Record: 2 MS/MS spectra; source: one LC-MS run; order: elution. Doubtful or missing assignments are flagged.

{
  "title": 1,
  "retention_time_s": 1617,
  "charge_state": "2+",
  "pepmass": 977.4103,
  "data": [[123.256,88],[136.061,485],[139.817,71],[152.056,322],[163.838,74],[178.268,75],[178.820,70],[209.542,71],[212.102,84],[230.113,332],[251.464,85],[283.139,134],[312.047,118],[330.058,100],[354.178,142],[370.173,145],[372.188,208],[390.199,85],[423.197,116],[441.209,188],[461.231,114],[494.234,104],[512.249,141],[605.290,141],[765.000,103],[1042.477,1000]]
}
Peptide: SAAAASAASGS[Phospho]PGPGEGSAGGEK
P(correct): 55%
Other contenders: SAAAASAAS[Phospho]GSPGPGEGSAGGEK (20%); SAAAAS[Phospho]AASGSPGPGEGSAGGEK (10%)
The site of the modification is ambiguous.
Fragment matches for the first candidate: y12+ at 1042.477, b3+ at 230.113, b5+ at 372.188, b6-H2O+ at 441.209, b5-H2O+ at 354.178, y7+ at 605.290, b7-H2O+ at 512.249, b4-H2O+ at 283.139, y5+ at 461.231, y4+ at 390.199, b3-H2O+ at 212.102

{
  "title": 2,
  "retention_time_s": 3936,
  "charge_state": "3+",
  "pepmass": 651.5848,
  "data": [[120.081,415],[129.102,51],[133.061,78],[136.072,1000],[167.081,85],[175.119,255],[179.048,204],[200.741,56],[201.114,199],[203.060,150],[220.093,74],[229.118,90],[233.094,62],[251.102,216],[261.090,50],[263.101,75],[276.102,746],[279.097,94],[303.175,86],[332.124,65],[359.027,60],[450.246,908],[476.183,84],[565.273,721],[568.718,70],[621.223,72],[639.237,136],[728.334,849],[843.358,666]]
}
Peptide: EMYGS[Phospho]SFDLDYDFQR
P(correct): 40%
Other contenders: EMYGSS[Phospho]FDLDYDFQR (40%); EMY[Phospho]GSSFDLDYDFQR (15%)
The site of the modification is ambiguous.
Fragment matches for the first candidate: y3+ at 450.246, y5+ at 728.334, y4+ at 565.273, y6+ at 843.358, imm. F at 120.081, y1+ at 175.119, internal DY-CO at 251.102, internal DY at 279.097, internal DL at 229.118, y2+ at 303.175, internal FD at 263.101, a2+ at 233.094, b2+ at 261.090

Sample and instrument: Sample origin: Homo sapiens. Proteomic and phosphoproteomic profiling of a panel of AML, esophageal and hepatocellular carcinoma cell lines, each grown in three independent cultures, to train a machine learning model that ranks anti-cancer drugs by efficacy. Runs are basal profiles without drug treatment. The sample: material: cancer cell line. Cleavage enzyme: trypsin. Acquired on Q Exactive Plus.